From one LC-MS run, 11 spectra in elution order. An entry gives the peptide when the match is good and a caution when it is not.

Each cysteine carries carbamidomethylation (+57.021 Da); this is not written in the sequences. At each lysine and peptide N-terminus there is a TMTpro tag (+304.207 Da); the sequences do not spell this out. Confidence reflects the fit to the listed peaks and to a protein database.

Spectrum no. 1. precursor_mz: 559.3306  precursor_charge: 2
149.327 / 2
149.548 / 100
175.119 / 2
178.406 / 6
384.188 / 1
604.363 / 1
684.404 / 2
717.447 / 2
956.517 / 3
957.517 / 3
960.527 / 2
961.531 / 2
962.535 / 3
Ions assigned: 175.119 y1 +R, 684.404 y6, 604.363 b3 +EGI, 717.447 b4 +L, 384.188 y3-NH3
Top candidate: EGILPER
P(correct): 0.90

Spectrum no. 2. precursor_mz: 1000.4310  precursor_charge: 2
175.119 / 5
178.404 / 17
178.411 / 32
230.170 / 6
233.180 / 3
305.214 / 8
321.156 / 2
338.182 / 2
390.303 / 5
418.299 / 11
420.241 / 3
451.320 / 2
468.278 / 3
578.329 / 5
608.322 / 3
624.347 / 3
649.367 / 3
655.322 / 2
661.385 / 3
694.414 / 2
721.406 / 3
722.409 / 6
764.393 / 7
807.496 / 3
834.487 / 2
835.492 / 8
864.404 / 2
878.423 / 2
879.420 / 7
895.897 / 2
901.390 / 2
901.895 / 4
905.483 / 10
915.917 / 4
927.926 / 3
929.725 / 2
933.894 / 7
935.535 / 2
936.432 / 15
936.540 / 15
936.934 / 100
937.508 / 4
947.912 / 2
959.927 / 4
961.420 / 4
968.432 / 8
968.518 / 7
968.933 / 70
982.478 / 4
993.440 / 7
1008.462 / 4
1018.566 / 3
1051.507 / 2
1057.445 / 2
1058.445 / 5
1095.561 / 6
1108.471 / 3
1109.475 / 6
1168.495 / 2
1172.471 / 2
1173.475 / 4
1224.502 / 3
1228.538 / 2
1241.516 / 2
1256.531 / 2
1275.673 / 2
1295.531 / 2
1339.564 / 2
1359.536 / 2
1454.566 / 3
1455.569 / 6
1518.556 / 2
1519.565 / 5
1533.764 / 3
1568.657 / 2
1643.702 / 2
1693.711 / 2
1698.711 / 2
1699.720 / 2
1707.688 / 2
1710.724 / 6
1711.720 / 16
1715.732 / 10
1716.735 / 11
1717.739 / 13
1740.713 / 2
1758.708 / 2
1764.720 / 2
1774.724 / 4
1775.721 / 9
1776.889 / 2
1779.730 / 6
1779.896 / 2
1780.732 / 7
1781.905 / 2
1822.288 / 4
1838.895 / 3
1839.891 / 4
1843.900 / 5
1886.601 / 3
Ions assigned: 175.119 y1 +R, 338.182 y2 +Y, 418.299 b1 +L, 578.329 b2 +C, 649.367 b3 +A, 764.393 b4 +D, 879.420 b5 +D, 1008.462 b6 +E, 1168.495 b7 +C, 321.156 y2-NH3, 1057.445 y8-CH4SO, 1172.471 y9-CH4SO, 1518.556 y12-CH4SO, 390.303 a1, 968.432 precursor-CH4SO^2+, 305.214 whole tag
Top candidate: LCADDECSM(ox)LM(ox)YR
P(correct): 0.90

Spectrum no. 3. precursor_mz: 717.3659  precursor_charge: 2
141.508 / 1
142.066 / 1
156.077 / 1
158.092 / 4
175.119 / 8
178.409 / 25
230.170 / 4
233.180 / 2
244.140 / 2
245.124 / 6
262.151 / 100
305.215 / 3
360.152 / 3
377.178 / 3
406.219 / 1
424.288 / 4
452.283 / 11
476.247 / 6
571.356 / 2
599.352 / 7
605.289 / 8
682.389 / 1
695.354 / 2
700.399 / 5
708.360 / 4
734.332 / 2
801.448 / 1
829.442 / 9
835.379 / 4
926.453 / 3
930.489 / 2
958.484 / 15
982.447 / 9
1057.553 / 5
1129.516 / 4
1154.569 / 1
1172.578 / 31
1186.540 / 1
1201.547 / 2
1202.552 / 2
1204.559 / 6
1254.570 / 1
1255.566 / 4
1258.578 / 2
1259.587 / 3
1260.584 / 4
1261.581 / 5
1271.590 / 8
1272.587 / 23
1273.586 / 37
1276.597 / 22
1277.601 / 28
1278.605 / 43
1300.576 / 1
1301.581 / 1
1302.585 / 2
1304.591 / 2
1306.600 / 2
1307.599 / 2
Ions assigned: 175.119 y1 +R, 262.151 y2 +S, 377.178 y3 +D, 476.247 y4 +V, 605.289 y5 +E, 734.332 y6 +E, 835.379 y7 +T, 982.447 y8 +F, 452.283 b1 +F, 599.352 b2 +F, 700.399 b3 +T, 829.442 b4 +E, 958.484 b5 +E, 1057.553 b6 +V, 1172.578 b7 +D, 158.092 y1-NH3, 244.140 y2-H2O, 245.124 y2-NH3, 360.152 y3-NH3, 682.389 b3-H2O, 1154.569 b7-H2O, 424.288 a1, 571.356 a2, 801.448 a4, 930.489 a5, 708.360 precursor-H2O^2+, 305.215 whole tag
Top candidate: FFTEEVDSR
P(correct): 0.99

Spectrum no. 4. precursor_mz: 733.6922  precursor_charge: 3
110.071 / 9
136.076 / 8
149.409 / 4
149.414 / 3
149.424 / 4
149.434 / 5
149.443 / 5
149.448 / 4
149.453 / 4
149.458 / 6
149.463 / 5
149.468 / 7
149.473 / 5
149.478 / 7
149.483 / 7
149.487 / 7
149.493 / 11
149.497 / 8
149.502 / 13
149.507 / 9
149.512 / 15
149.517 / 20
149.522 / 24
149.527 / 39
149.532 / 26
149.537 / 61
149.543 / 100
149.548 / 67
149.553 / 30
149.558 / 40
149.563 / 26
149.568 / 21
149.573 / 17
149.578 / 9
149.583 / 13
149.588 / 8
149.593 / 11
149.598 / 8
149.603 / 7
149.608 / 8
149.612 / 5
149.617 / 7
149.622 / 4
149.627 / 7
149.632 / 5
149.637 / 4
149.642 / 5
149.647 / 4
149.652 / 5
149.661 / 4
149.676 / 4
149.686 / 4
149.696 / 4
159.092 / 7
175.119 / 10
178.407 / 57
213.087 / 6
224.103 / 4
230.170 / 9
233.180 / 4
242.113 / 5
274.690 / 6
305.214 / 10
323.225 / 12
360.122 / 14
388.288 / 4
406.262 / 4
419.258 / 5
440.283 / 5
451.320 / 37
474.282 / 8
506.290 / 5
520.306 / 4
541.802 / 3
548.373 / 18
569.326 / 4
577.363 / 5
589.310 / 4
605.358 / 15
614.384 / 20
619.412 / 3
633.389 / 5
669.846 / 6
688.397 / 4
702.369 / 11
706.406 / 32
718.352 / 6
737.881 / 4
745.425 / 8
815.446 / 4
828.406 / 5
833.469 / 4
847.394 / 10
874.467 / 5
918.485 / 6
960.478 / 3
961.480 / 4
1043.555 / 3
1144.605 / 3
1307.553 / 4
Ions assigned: 451.320 y1 +K, 614.384 y2 +Y, 745.425 y3 +M, 874.467 y4 +E, 847.394 y11^2+, 419.258 b1 +N, 506.290 b2 +S, 605.358 b3 +V, 706.406 b4 +T, 918.485 b6 +PD, 688.397 b4-H2O, 577.363 a3, 136.076 immonium Y, 305.214 whole tag
Top candidate: NSVTPDM(ox)MEEMYK
P(correct): 0.50
Alternatives: NSVTPDMM(ox)EEMYK (0.40)
Localization is not certain.

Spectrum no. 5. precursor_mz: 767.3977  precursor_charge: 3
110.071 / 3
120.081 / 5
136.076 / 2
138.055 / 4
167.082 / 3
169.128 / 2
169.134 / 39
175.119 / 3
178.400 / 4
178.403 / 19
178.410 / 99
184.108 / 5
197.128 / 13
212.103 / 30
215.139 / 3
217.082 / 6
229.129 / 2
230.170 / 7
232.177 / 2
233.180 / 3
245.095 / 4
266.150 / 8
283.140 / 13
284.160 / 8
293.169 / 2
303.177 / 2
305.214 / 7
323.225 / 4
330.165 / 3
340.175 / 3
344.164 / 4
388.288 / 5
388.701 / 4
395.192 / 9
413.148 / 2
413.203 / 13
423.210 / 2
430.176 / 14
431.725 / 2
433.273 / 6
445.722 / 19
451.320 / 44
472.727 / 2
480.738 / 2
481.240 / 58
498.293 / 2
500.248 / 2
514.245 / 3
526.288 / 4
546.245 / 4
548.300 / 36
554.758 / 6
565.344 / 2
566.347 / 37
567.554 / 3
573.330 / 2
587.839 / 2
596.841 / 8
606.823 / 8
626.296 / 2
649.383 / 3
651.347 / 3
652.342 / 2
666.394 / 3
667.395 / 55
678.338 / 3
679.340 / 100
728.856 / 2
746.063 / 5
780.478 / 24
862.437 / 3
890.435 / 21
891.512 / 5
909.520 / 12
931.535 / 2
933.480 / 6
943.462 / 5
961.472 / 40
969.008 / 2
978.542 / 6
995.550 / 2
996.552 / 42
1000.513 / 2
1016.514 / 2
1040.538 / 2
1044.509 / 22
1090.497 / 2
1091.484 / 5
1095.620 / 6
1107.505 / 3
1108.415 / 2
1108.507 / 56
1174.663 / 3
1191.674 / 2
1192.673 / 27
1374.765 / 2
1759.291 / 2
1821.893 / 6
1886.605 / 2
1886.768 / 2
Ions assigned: 451.320 y1 +K, 566.347 y2 +D, 667.395 y3 +T, 780.478 y4 +L, 909.520 y5 +E, 996.552 y6 +S, 1095.620 y7 +V, 1192.673 y8 +P, 596.841 y8^2+, 433.273 b1 +Q, 548.300 b2 +D, 679.340 b3 +M, 890.435 b5 +PN, 961.472 b6 +A, 1108.507 b7 +M(ox), 649.383 y3-H2O, 891.512 y5-H2O, 978.542 y6-H2O, 1174.663 y8-H2O, 587.839 y8-H2O^2+, 943.462 b6-H2O, 1044.509 b7-CH4SO, 1090.497 b7-H2O, 1091.484 b7-NH3, 651.347 a3, 862.437 a5, 933.480 a6, 746.063 precursor-CH4SO^3+, 169.134 int PV-CO, 184.108 int PN-CO, 197.128 int PV, 212.103 int PN, 215.139 int LT, 217.082 int SE, 245.095 int M(ox)P, 266.150 int PVS-H2O, 283.140 int PNA, 284.160 int PVS, 330.165 int SEL, 344.164 int M(ox)PV, 413.203 int PVSE, 430.176 int PNAM(ox), 526.288 int PVSEL, 626.296 int PNAM(ox)PV, 305.214 whole tag
Top candidate: QDMPNAM(ox)PVSELTDK
P(correct): 0.99

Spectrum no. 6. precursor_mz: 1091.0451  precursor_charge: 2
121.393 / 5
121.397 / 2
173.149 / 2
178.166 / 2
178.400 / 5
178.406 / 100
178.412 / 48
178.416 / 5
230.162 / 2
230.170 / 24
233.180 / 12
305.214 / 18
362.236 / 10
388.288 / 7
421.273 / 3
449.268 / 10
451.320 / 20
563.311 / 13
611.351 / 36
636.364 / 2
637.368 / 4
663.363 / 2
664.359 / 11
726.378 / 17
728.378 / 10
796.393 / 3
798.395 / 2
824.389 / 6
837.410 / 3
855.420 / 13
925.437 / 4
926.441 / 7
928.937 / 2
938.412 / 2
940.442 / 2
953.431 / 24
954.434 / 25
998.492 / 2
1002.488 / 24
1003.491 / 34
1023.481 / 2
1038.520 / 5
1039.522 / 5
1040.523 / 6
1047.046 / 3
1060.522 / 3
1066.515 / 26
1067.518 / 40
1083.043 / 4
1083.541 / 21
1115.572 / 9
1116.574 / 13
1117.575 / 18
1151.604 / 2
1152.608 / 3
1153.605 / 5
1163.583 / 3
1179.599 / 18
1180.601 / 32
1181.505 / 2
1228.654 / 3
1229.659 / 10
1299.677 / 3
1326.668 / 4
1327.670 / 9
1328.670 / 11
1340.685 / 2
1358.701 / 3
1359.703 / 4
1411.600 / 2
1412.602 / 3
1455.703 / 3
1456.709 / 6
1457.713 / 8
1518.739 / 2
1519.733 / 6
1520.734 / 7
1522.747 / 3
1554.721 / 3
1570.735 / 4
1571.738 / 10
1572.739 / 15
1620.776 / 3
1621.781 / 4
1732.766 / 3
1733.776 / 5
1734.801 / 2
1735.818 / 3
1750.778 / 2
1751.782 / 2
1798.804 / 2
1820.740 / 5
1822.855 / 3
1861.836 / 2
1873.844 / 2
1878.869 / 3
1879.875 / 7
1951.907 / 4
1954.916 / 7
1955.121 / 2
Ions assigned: 451.320 y1 +K, 611.351 y2 +C, 726.378 y3 +D, 855.420 y4 +E, 1002.488 y5 +F, 1115.572 y6 +I, 1228.654 y7 +L, 362.236 b1 +G, 449.268 b2 +S, 563.311 b3 +N, 664.359 b4 +T, 824.389 b5 +C, 953.431 b6 +E, 1066.515 b7 +L, 1179.599 b8 +I, 1326.668 b9 +F, 1455.703 b10 +E, 1570.735 b11 +D, 837.410 y4-H2O, 421.273 a2, 636.364 a4, 796.393 a5, 925.437 a6, 1038.520 a7, 1151.604 a8, 305.214 whole tag, 954.434 b6 M+1, 1039.522 a7 M+1, 1040.523 a7 M+2
Top candidate: GSNTCELIFEDCK
P(correct): 0.99

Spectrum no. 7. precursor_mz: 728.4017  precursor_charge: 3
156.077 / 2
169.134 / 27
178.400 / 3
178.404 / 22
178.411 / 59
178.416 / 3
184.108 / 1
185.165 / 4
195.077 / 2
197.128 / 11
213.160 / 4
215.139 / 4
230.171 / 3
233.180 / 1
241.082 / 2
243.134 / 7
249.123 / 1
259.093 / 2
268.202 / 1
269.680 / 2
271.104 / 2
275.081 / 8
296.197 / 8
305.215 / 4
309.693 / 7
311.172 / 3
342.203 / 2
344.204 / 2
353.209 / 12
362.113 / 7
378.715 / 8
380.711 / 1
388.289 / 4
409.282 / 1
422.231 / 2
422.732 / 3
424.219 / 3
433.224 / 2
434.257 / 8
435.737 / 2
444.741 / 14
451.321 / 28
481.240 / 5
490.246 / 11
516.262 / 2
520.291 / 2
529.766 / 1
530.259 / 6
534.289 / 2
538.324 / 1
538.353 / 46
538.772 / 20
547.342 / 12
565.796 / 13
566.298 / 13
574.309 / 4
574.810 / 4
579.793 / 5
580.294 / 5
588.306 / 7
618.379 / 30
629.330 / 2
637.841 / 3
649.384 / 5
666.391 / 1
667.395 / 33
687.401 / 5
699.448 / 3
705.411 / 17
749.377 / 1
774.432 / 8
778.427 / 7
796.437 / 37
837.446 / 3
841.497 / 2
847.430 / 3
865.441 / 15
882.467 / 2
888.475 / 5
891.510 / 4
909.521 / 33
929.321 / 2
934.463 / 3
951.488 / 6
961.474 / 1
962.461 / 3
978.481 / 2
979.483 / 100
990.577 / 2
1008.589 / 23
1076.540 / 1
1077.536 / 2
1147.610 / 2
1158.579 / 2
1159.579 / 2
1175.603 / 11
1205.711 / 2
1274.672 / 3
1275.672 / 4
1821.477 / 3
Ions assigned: 451.321 y1 +K, 538.353 y2 +S, 269.680 y2^2+, 667.395 y3 +E, 796.437 y4 +E, 909.521 y5 +L, 1008.589 y6 +V, 434.257 b1 +E, 547.342 b2 +L, 618.379 b3 +A, 705.411 b4 +S, 865.441 b5 +C, 979.483 b6 +N, 1076.540 b7 +P, 1175.603 b8 +V, 1274.672 b9 +V, 649.384 y3-H2O, 778.427 y4-H2O, 891.510 y5-H2O, 990.577 y6-H2O, 687.401 b4-H2O, 847.430 b5-H2O, 961.474 b6-H2O, 962.461 b6-NH3, 1158.579 b8-NH3, 837.446 a5, 951.488 a6, 1147.610 a8, 169.134 int PV-CO, 185.165 int VL-CO, 197.128 int PV, 213.160 int VL, 215.139 int LE-CO, 241.082 int EE-H2O, 243.134 int LE, 259.093 int EE, 275.081 int CN, 296.197 int PVV, 311.172 int NPV, 342.203 int VLE, 362.113 int SCN, 409.282 int PVVL, 538.324 int PVVLE, 305.215 whole tag, 1077.536 b7 M+1, 1159.579 b8-NH3 M+1, 1275.672 b9 M+1
Top candidate: ELASCNPVVLEESK
P(correct): 0.99

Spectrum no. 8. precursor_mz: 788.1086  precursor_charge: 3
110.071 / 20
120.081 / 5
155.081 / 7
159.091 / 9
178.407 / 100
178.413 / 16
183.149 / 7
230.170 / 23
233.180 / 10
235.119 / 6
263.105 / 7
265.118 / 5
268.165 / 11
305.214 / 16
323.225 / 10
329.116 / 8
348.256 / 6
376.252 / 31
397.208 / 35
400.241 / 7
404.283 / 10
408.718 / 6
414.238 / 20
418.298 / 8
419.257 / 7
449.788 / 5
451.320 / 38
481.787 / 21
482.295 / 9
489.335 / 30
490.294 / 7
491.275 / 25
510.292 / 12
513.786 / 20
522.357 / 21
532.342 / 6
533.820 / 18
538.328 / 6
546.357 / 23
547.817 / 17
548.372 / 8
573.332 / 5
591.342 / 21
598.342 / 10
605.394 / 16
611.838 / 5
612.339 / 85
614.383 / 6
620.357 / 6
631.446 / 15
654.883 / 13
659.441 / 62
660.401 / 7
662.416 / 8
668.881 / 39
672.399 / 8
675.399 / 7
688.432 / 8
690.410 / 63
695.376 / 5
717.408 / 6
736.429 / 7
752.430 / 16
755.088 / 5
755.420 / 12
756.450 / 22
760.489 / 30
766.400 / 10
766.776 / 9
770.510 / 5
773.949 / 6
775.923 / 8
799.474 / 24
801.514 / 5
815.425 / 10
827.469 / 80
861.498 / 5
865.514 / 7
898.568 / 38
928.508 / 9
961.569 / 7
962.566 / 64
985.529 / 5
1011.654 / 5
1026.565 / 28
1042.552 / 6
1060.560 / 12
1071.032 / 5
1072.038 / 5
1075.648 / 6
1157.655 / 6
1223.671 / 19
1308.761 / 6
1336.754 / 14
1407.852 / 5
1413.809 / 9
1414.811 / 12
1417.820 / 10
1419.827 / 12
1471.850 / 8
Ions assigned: 451.320 y1 +K, 522.357 y2 +A, 408.718 y4^2+ +M(ox)M(ox), 1026.565 y6 +PL, 513.786 y6^2+, 419.257 b1 +N, 490.294 b2 +A, 591.342 b3 +T, 690.410 b4 +V, 827.469 b5 +H, 414.238 b5^2+, 491.275 b7^2+ +PG, 547.817 b8^2+ +L, 1223.671 b9 +E, 612.339 b9^2+, 1336.754 b10 +L, 668.881 b10^2+, 717.408 b11^2+ +P, 773.949 b12^2+ +L, 605.394 y3-CH4SO, 752.430 y4-CH4SO, 865.514 y5-CH4SO, 962.566 y6-CH4SO, 481.787 y6-CH4SO^2+, 1075.648 y7-CH4SO, 1471.850 y11-CH4SO, 928.508 y14-NH3^2+, 573.332 b3-H2O, 672.399 b4-H2O, 662.416 a4, 799.474 a5, 1308.761 a10, 766.776 precursor-CH4SO^3+, 268.165 int PGL, 397.208 int PGLE, 510.292 int PGLEL, 110.071 immonium H, 305.214 whole tag
Top candidate: NATVHPGLELPLM(ox)M(ox)AK
P(correct): 0.99

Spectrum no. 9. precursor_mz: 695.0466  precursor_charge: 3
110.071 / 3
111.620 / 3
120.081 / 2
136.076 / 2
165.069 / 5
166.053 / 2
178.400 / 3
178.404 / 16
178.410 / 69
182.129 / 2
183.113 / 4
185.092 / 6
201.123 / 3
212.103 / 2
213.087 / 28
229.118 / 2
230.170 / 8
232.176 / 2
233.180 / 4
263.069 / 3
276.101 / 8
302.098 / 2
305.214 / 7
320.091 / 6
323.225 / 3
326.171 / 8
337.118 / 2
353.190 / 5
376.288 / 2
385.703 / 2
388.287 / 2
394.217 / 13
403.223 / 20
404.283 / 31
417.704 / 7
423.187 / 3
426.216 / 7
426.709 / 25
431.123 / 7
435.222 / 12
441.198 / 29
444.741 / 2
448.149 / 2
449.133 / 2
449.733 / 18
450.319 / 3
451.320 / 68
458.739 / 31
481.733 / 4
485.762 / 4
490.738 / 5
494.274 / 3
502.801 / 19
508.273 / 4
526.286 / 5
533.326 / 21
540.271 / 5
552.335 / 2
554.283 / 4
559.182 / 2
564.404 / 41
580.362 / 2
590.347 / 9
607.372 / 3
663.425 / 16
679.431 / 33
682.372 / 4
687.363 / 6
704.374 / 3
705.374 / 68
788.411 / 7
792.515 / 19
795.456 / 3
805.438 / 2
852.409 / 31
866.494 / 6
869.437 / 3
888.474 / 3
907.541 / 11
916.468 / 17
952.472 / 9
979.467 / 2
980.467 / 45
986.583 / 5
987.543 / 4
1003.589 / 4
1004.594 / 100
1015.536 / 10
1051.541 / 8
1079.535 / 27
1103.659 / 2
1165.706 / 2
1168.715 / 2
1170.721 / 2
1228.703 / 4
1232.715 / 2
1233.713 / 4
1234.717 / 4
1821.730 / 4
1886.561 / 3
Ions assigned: 451.320 y1 +K, 564.404 y2 +I, 679.431 y3 +D, 792.515 y4 +L, 907.541 y5 +D, 1004.594 y6 +P, 502.801 y6^2+, 1103.659 y7 +V, 552.335 y7^2+, 404.283 b1 +V, 533.326 b2 +E, 590.347 b3 +G, 705.374 b4 +D, 852.409 b5 +M(ox), 980.467 b6 +Q, 1079.535 b7 +V, 986.583 y6-H2O, 687.363 b4-H2O, 788.411 b5-CH4SO, 916.468 b6-CH4SO, 1015.536 b7-CH4SO, 376.288 a1, 952.472 a6, 1051.541 a7, 185.092 int PD-CO, 201.123 int DL-CO, 213.087 int PD, 229.118 int DL, 263.069 int DM(ox), 276.101 int M(ox)Q, 302.098 int EGD, 320.091 int GDM(ox), 326.171 int PDL, 441.198 int PDLD, 448.149 int GDM(ox)Q, 449.133 int EGDM(ox), 554.283 int PDLDI, 305.214 whole tag
Top candidate: VEGDM(ox)QVPDLDIK
P(correct): 0.99

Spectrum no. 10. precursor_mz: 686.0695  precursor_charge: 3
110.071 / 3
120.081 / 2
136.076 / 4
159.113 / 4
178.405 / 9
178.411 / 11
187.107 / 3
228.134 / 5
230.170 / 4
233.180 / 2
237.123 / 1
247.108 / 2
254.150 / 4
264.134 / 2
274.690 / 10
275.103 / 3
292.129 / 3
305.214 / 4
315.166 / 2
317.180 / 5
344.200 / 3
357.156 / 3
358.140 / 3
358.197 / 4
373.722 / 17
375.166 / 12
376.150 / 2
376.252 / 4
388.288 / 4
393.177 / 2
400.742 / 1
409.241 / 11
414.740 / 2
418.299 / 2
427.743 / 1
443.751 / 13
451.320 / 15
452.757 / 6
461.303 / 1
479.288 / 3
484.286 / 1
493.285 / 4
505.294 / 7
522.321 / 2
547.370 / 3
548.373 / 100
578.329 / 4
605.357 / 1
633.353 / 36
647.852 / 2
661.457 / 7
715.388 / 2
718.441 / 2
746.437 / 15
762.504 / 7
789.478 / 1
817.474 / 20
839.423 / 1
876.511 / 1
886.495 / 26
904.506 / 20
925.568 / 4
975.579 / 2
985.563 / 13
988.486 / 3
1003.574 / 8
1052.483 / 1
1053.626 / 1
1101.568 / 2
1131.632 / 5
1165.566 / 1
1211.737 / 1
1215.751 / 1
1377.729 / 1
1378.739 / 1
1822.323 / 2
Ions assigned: 451.320 y1 +K, 548.373 y2 +P, 274.690 y2^2+, 661.457 y3 +L, 762.504 y4 +T, 925.568 y5 +Y, 1053.626 y6 +Q, 376.252 b1 +A, 505.294 b2 +E, 633.353 b3 +Q, 746.437 b4 +L, 817.474 b5 +A, 904.506 b6 +S, 1003.574 b7 +V, 1131.632 b8 +Q, 886.495 b6-H2O, 985.563 b7-H2O, 1377.729 b10-H2O, 605.357 a3, 718.441 a4, 789.478 a5, 876.511 a6, 975.579 a7, 159.113 int SV-CO, 187.107 int SV, 228.134 int VQ, 264.134 int QY-CO, 292.129 int QY, 315.166 int SVQ, 375.166 int QYT-H2O, 393.177 int QYT, 136.076 immonium Y, 305.214 whole tag, 1378.739 b10-H2O M+1
Top candidate: AEQLASVQYTLPK
P(correct): 0.99

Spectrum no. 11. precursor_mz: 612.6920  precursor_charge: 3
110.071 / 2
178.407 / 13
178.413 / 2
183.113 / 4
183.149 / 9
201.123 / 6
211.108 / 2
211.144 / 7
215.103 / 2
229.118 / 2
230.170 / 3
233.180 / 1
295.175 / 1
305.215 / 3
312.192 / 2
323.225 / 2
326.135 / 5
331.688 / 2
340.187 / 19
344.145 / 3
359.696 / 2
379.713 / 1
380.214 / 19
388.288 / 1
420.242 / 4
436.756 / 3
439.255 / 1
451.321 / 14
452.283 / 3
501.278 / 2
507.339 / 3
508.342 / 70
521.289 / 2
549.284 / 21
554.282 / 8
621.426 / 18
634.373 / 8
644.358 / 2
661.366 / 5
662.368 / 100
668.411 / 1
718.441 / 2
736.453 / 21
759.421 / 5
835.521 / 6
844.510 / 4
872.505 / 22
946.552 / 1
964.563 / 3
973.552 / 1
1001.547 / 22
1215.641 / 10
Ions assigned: 451.321 y1 +K, 508.342 y2 +G, 621.426 y3 +L, 736.453 y4 +D, 835.521 y5 +V, 964.563 y6 +E, 420.242 b1 +D, 549.284 b2 +E, 662.368 b3 +L, 759.421 b4 +P, 872.505 b5 +I, 1001.547 b6 +E, 1215.641 b8 +VD, 718.441 y4-H2O, 946.552 y6-H2O, 644.358 b3-H2O, 521.289 a2, 634.373 a3, 844.510 a5, 973.552 a6, 183.149 int LP-CO, 201.123 int EV-CO, 211.108 int EV-H2O, 211.144 int LP, 215.103 int VD, 229.118 int EV, 326.135 int EVD-H2O, 340.187 int ELP, 344.145 int EVD, 439.255 int PIEV, 554.282 int PIEVD, 305.215 whole tag
Top candidate: DELPIEVDLGK
P(correct): 0.99

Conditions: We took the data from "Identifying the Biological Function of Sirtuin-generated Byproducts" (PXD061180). Taxon: Homo sapiens. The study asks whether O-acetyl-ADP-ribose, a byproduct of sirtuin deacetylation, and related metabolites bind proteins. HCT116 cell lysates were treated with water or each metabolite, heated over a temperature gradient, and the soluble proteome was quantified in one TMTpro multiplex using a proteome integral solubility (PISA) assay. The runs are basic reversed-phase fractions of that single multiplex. Experimental condition: strain: HCT116; material: cell lysate; extract: soluble fraction after 48-58 °C heat gradient; multiplexed treatments: water control, O-acetyl-ADP-ribose, ADP-ribose, nicotinamide, NAD, AMP (1 mM each). The proteins had been digested by trypsin. Mass spectrometer Orbitrap Fusion Lumos, fragmentation HCD.